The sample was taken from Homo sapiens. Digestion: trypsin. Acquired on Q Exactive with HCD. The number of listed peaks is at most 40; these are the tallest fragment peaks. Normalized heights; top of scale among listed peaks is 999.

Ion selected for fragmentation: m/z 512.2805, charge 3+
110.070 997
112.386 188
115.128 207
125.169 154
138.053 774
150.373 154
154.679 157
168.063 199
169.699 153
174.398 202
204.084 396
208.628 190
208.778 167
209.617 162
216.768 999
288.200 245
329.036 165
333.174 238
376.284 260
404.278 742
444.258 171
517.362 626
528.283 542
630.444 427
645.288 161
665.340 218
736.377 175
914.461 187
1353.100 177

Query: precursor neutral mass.
Neutral mass = 3 × (m/z − 1.00728) = 1533.820 Da.

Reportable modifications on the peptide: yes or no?
Yes. What should be reported: a TMTpro tag on the N-terminus and phosphorylation on S9.

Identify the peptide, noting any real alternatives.
#1 [+304.2071]-VLIAAHGNS[+79.9663]LR | 0.99

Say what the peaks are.
288.20: y2+ +LR
404.28: b1+ +[+304.2071]-V
517.36: b2+ +L
630.44: b3+ +I
528.28: y5-H3PO4+
665.34: y6-H3PO4+
333.17: y6-H3PO4++
736.38: y7-H3PO4+
376.28: a1+
110.07: imm(H)

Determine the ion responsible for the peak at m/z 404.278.
What appears at m/z 404.278 is b1+, namely the first residue (V), charge 1+.

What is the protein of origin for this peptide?
Phosphoglycerate mutase 2 (PGAM2, P15259), residues 181 to 191 (other genes whose proteins hold it: 1).

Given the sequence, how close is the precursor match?
Calculated m/z: 512.2857; error: -10.2 ppm.